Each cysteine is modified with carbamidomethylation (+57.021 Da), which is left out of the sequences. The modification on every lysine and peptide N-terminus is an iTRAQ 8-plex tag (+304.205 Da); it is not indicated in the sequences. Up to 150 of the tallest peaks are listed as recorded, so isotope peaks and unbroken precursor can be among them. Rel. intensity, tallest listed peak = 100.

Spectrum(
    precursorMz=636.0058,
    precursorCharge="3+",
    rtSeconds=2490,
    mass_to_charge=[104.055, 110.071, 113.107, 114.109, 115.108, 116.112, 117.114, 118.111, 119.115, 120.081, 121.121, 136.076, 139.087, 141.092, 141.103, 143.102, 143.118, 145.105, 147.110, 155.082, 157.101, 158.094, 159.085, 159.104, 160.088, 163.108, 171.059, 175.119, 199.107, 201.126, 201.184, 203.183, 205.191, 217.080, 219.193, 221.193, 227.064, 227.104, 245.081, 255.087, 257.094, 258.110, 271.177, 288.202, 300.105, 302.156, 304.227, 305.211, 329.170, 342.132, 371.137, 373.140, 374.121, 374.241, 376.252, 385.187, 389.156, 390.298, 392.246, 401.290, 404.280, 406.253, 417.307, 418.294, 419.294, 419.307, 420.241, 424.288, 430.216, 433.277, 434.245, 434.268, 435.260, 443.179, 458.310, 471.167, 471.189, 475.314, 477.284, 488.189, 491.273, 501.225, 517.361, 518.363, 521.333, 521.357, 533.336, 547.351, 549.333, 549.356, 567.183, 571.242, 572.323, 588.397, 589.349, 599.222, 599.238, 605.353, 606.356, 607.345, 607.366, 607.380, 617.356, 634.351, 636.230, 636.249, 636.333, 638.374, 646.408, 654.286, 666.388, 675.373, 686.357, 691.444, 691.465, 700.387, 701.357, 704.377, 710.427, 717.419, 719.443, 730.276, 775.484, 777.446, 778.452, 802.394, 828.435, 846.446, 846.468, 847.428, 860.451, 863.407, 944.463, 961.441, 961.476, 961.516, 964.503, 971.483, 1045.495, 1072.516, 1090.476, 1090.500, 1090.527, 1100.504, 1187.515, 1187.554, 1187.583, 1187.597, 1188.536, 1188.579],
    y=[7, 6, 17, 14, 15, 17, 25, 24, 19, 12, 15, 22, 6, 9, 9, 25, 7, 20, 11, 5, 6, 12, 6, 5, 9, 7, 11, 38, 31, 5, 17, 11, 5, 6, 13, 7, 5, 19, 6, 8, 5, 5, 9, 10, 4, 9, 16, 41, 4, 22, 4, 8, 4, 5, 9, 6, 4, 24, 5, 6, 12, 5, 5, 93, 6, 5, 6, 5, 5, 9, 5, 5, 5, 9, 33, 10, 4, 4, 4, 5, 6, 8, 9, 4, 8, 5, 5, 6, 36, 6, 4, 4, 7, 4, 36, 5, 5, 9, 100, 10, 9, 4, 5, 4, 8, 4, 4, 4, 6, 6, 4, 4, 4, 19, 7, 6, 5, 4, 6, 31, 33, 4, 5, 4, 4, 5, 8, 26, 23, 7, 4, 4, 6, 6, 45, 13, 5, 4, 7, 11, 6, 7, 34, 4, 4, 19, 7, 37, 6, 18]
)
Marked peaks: 175.12 y1 +R, 288.20 y2 +L, 401.29 y3 +L, 458.31 y4 +G, 589.35 y5 +M, 717.42 y6 +Q, 846.45 y7 +E, 961.48 y8 +D, 1090.53 y9 +E, 1187.58 y10 +P, 418.29 b1 +I, 549.33 b2 +M, 606.36 b3 +G, 719.44 b4 +I, 158.09 y1-NH3, 271.18 y2-NH3, 572.32 y5-NH3, 700.39 y6-NH3, 828.44 y7-H2O, 944.46 y8-NH3, 1072.52 y9-H2O, 390.30 a1, 521.33 a2, 691.44 a4, 199.11 int(PE-CO), 227.10 int(PE), 258.11 int(EQ), 342.13 int(PED), 374.12 int(EDE), 730.28 int(PEDEQM), 104.06 M immonium, 305.21 tag ion, 113.11 reporter ion, 114.11 reporter ion, 115.11 reporter ion, 116.11 reporter ion, 117.11 reporter ion, 118.11 reporter ion, 119.12 reporter ion, 121.12 reporter ion, 419.29 b1+i
Suggested sequence: IMGIPEDEQMGLLR [secure]
Mods: only the fixed ones
Formula: C75[13C]7H140N21[15N]O25S2
Calculated mass: 1905.0007 Da
Error: -2.7 ppm
Species: Mus musculus
Observed mass: 1904.996 Da
Residues the ladder does not order: none

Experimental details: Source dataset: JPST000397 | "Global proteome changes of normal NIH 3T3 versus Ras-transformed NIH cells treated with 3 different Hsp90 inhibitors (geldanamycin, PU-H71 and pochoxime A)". This sample is of Mus musculus origin. Recorded for this sample: material: cultured fibroblast cells; time: 24 h treatment; medium: DMEM with 10% fetal bovine serum; mixed in run: normal NIH-3T3 and Ras-transformed NIH-3T3 cells treated with vehicle (DMSO), geldanamycin, PU-H71 or pochoxime A. Cleavage enzyme: trypsin. Instrument used: TripleTOF 5600.